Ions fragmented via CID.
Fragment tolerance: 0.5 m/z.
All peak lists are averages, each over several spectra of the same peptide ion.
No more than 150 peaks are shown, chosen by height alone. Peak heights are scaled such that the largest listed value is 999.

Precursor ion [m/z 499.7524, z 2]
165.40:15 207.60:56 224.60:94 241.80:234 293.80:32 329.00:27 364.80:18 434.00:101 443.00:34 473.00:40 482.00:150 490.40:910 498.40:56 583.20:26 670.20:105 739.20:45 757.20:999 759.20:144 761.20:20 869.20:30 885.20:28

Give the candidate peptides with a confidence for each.
IQSSSMAFK (prob. 0.99)

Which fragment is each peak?
241.80 = b2, 293.80 = y2, 329.00 = b3, 434.00 = y8-18^2+, 443.00 = y8^2+, 490.40 = prec-18^2+, 583.20 = y5, 670.20 = y6, 739.20 = y7-18, 757.20 = y7, 885.20 = y8

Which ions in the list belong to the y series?
y2, y5, y6, y7 and y8.

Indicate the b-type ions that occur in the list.
b2 and b3.

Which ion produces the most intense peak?
Ion y7 is the peak at m/z 757.20: the last 7 residues (SSSMAFK), charge 1+.